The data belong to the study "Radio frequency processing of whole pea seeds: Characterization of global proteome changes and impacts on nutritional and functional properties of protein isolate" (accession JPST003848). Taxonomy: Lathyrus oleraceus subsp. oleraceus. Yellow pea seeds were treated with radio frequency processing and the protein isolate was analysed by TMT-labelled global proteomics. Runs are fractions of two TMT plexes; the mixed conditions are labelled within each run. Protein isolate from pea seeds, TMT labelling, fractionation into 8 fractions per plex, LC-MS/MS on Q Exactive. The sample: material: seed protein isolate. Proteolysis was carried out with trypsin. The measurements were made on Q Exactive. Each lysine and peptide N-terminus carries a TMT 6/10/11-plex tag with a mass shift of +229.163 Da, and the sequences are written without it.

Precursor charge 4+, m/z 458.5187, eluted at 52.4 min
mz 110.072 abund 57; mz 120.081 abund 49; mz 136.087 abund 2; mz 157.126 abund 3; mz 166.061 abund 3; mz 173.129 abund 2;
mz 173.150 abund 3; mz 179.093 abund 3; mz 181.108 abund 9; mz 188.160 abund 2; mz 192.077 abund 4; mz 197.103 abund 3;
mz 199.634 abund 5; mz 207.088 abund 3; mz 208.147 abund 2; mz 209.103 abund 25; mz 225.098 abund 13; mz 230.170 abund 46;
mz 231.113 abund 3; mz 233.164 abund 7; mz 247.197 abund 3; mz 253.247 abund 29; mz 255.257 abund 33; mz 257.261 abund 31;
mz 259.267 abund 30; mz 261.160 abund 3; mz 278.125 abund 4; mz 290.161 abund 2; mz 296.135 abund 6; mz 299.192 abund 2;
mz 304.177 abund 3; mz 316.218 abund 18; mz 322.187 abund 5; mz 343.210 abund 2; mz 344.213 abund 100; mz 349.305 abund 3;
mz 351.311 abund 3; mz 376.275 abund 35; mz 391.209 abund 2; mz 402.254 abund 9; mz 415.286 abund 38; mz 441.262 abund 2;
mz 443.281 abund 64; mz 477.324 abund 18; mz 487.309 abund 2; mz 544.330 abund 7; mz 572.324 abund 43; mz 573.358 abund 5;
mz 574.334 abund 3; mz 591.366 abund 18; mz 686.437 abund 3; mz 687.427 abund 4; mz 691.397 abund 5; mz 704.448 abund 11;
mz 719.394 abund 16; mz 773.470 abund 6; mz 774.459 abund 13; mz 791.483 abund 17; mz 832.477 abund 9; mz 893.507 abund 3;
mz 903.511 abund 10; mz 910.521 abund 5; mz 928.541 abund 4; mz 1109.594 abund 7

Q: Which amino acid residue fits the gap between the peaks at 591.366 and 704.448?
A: That is a gap of 113.082, so it matches leucine or isoleucine (L/I) (residue mass 113.084).

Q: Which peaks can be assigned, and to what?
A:
y1 +K: 376.275
y2 +T: 477.324
y3 +N: 591.366
y4 +L: 704.448
y5 +S: 791.483
y6 +H: 928.541
b1 +N: 344.213
b2 +V: 443.281
b3 +E: 572.324
b4 +F: 719.394
b5 +L: 832.477
b6 +A: 903.511
y3-H2O: 573.358
y3-NH3: 574.334
y4-H2O: 686.437
y4-NH3: 687.427
y5-H2O: 773.470
y5-NH3: 774.459
b8-H2O: 1109.594
a1: 316.218
a2: 415.286
a3: 544.330
a4: 691.397
internal AH-CO: 181.108
internal HS-CO: 197.103
internal HS-H2O: 207.088
internal AH: 209.103
internal HS: 225.098
internal FL-CO: 233.164
internal FL: 261.160
internal AHS-H2O: 278.125
internal AHS: 296.135
internal LAH: 322.187
immonium H: 110.072
immonium F: 120.081
whole tag: 230.170

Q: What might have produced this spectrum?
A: NVEFLAHSLNTK
Estimated probability: 0.99

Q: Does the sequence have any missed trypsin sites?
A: Missed cleavages: none.